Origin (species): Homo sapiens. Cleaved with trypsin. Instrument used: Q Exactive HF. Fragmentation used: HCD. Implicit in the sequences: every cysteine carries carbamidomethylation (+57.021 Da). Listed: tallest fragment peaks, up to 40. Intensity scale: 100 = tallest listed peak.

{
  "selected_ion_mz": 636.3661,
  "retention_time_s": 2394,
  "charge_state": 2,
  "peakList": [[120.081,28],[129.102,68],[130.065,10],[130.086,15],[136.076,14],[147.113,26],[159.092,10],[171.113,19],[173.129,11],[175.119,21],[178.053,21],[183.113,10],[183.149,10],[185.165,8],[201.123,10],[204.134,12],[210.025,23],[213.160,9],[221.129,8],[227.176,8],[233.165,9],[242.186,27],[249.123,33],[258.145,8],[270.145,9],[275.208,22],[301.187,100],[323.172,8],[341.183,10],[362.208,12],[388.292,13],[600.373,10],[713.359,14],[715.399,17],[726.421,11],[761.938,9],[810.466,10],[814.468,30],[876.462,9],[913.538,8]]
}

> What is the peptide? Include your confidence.
LGSTVVDLSVPGK (prob. 0.99)

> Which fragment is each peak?
129.102 y1-H2O; 130.086 y1-NH3; 147.113 y1; 171.113 b2; 204.134 y2; 258.145 b3; 301.187 y3; 341.183 b4-H2O; 600.373 y6; 715.399 y7; 814.468 y8; 913.538 y9

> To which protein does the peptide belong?
Threonylcarbamoyl-AMP synthase (YRDC, Q86U90), residues 236 to 248.